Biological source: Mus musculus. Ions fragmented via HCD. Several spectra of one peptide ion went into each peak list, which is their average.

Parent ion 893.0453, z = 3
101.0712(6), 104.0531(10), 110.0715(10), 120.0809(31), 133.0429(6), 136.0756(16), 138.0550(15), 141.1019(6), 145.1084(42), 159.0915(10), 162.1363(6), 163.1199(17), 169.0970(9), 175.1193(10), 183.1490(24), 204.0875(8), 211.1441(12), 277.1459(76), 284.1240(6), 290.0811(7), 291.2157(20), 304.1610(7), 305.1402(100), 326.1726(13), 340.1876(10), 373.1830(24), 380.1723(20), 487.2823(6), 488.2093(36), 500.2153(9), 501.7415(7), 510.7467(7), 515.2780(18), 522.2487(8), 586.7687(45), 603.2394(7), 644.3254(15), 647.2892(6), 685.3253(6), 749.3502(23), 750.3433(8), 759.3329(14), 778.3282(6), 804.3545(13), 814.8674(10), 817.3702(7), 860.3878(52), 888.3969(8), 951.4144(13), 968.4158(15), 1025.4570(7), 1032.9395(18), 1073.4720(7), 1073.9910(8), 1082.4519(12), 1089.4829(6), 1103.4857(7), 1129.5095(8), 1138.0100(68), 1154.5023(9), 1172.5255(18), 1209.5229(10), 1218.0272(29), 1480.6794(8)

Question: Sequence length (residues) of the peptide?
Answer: Residue count: 20.

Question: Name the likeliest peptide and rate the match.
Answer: [+144.1021]-C[+57.0215]PIEC[+57.0215]FMPLDVQADRDDS[+79.9663]RE
ID confidence: near certain

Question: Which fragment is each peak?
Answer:
ion	m/z
imm. Q	101.07
imm. M	104.05
imm. F	120.08
imm. C(cam)	133.04
whole tag	145.11
int(PI-CO)	183.15
int(PI)	211.14
a1	277.15
int(EC[+57.0215])	290.08
y2	304.16
b1	305.14
int(PLD)	326.17
int(PIE)	340.19
y3-H3PO4	373.18
y6-H3PO4 2+	380.17
a3	487.28
y4-H3PO4	488.21
int(PIEC[+57.0215])	500.22
b3	515.28
y10-H3PO4 2+	586.77
y5-H3PO4	603.24
b4	644.33
int(PIEC[+57.0215]F)	647.29
y13-H3PO4 2+	749.35
y6-H3PO4	759.33
int(PIEC[+57.0215]FM)	778.33
b5	804.35
y14-H3PO4 2+	814.87
p-H3PO4 3+	860.39
y15-H3PO4 2+	888.40
b6	951.41
y16-H3PO4 2+	968.42
y17-H3PO4 2+	1032.94
y9-H3PO4	1073.47
b7	1082.45
y18-H3PO4 2+	1089.48
y19-H3PO4 2+	1138.01
y10-H3PO4	1172.53

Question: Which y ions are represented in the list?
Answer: y2.

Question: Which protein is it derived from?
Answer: Fibronectin (Fn1, P11276), residues 2458 to 2477.

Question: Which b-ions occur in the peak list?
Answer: b1, b3, b4, b5, b6 and b7.

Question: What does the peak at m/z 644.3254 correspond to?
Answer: m/z 644.3254 is assigned as b4, that is, the first 4 residues (CPIE), charge 1+.